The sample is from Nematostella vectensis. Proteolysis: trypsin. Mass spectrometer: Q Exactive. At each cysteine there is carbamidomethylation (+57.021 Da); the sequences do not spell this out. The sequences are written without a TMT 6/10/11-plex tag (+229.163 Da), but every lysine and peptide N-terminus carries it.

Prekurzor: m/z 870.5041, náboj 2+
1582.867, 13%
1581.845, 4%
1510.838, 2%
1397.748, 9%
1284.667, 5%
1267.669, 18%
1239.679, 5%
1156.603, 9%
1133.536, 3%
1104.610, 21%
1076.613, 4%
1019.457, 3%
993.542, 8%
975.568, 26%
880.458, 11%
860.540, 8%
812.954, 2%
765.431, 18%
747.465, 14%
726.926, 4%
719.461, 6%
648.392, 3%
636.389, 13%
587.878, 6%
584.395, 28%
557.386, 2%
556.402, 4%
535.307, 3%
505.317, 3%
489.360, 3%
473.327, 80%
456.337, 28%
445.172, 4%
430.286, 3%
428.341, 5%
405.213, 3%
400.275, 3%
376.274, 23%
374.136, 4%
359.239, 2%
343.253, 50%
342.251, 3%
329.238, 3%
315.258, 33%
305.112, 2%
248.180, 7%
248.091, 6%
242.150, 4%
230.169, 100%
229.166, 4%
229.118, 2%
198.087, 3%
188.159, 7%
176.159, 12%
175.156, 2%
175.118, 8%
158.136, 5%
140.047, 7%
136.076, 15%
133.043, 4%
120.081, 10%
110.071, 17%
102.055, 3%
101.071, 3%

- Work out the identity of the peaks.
  376.27,y1
473.33,y2
636.39,y3
765.43,y4
880.46,y5
993.54,y6
1156.60,y7
1284.67,y8
1397.75,y9
343.25,b1
456.34,b2
584.40,b3
860.54,b5
975.57,b6
1104.61,b7
1267.67,b8
315.26,a1
428.34,a2
556.40,a3
1076.61,a7
1239.68,a8
229.12,LD internal
242.15,IQ internal
405.21,IQY internal
101.07,immonium Q
102.06,immonium E
136.08,immonium Y
230.17,whole tag

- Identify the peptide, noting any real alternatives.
  IIQYLDEYPK
ID confidence: 0.99

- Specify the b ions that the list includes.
  b1, b2, b3, b5, b6, b7 and b8.

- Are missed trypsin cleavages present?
  Missed sites: 0.